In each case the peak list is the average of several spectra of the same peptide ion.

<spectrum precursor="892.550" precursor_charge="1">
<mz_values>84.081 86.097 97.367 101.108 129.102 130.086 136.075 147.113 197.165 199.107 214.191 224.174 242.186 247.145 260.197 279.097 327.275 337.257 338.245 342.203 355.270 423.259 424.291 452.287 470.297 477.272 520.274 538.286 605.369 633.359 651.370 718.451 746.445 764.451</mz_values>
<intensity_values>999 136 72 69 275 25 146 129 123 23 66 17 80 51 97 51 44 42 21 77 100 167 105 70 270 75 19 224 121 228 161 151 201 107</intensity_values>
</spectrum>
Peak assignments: y_1 = 147.113 | y_2 = 260.197 | y_3 = 423.259 | y_4 = 538.286 | y_5 = 651.370 | y_6 = 764.451 | b_2 = 242.186 | b_3 = 355.270 | b_4 = 470.297 | b_5 = 633.359 | b_6 = 746.445 | y_1-H2O = 129.102 | y_4-H2O = 520.274 | b_4-H2O = 452.287 | a_1 = 101.108 | a_2 = 214.191 | a_3 = 327.275 | a_5 = 605.369 | a_6 = 718.451 | internal DY = 279.097 | internal LLD = 342.203 | K-NH3 immonium = 84.081 | L/I immonium = 86.097 | Y immonium = 136.075
Putative peptide: KLLDYLK (prob. 50%); or KIIDYIK (prob. 50%)

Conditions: Sample source (organism): Escherichia coli. Fragmentation = HCD.